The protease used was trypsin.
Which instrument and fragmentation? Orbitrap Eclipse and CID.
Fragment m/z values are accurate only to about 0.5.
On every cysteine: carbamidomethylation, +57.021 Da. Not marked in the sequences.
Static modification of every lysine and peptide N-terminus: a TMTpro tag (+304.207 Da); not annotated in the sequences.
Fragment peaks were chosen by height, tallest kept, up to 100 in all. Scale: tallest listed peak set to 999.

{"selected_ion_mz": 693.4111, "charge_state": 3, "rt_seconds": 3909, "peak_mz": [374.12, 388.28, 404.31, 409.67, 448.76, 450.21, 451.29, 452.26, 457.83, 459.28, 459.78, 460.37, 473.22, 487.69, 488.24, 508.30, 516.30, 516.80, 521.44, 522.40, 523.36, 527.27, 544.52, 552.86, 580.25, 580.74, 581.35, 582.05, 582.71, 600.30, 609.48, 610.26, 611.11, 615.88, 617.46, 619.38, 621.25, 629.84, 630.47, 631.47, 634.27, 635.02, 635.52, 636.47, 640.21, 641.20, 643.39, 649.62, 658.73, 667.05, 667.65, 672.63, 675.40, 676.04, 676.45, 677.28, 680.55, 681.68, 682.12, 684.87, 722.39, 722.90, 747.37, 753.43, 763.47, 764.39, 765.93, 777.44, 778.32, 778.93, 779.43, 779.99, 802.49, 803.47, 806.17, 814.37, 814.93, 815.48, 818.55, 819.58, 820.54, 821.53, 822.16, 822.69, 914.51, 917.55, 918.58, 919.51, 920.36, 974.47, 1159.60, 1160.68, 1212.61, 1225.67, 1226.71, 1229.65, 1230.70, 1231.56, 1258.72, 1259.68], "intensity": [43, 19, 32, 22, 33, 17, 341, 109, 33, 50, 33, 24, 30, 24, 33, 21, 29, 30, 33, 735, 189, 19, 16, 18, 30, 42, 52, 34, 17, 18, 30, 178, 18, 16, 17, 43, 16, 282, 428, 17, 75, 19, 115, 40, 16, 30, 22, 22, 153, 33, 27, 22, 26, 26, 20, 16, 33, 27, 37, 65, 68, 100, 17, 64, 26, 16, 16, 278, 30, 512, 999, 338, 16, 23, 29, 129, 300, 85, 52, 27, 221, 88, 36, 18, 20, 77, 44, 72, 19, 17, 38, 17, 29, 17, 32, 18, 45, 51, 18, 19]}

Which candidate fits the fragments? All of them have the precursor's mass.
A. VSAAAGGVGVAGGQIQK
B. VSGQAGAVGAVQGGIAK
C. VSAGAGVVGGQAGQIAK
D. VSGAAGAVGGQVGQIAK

Best fit: D
Matching the b and y ions to the spectrum gives 10 for A, 9 for B, 9 for C and 19 for D.

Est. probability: 0.99
Peak identities: 779.43 -> b15 2+, 522.40 -> y2, 451.29 -> y1, 814.93 -> b16 2+, 629.84 -> b12 2+, 820.54 -> y5, 523.36 -> y2 13C, 658.73 -> b13 2+, 635.52 -> y3, 452.26 -> y1 13C, 722.90 -> b14 2+, 821.53 -> y5 13C, 917.55 -> b8, 919.51 -> y6, 818.55 -> b7, 581.35 -> y9 2+, 459.28 -> b8 2+, 918.58 -> b8 13C, 619.38 -> b4, 636.47 -> y3 13C, 1159.60 -> b11, 404.31 -> b1, 516.30 -> b10 2+, 819.58 -> b7 13C, 763.47 -> y4, 803.47 -> y5-NH3, 920.36 -> y6 13C, 1258.72 -> b12, 1160.68 -> b11 13C, 764.39 -> y4 13C